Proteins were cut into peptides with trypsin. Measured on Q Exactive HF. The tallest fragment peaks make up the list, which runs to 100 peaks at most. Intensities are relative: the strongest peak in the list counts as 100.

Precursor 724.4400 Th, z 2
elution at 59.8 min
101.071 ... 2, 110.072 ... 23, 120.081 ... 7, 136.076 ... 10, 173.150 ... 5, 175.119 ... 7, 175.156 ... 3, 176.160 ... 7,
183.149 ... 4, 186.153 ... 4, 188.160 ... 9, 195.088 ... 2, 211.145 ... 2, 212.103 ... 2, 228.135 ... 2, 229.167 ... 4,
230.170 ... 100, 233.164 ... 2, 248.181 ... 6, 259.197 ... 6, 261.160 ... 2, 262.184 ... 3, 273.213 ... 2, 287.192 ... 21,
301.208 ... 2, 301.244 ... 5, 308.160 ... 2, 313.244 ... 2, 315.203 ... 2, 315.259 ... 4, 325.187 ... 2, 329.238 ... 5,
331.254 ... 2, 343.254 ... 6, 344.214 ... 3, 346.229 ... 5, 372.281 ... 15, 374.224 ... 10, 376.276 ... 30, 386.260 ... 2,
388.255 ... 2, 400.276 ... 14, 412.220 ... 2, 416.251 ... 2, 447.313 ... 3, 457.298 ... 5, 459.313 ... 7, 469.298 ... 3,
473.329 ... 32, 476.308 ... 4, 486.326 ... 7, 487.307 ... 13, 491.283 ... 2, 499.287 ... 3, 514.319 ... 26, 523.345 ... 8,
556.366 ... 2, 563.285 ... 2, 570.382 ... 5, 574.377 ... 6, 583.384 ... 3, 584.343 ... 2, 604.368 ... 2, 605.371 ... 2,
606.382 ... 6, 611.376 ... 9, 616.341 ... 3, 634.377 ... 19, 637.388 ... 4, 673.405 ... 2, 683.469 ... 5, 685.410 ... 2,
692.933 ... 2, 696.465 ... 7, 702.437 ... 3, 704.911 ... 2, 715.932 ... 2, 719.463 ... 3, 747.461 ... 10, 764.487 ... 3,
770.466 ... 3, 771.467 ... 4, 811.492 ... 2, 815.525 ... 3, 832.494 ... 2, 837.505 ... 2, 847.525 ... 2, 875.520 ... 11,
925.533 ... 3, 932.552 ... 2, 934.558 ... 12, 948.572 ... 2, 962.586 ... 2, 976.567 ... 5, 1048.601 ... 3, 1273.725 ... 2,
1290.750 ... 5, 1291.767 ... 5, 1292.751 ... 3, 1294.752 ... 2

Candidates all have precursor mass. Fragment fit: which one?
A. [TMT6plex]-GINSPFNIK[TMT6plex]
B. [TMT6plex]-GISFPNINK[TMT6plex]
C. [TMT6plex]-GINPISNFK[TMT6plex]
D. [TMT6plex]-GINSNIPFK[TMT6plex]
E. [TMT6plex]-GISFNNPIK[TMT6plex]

C, [TMT6plex]-GINPISNFK[TMT6plex].

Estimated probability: 99%
Fragment matches: 120.08 -> immonium F | 230.17 -> cleaved tag | 259.20 -> a1 | 287.19 -> b1 | 325.19 -> int(INP) | 372.28 -> a2 | 376.28 -> y1 | 400.28 -> b2 | 412.22 -> int(NPIS) | 486.33 -> a3 | 514.32 -> b3 | 523.35 -> y2 | 611.38 -> b4 | 637.39 -> y3 | 715.93 -> parent-NH3^2+ | 811.49 -> b6 | 837.51 -> y5 | 925.53 -> b7 | 934.56 -> y6 | 1048.60 -> y7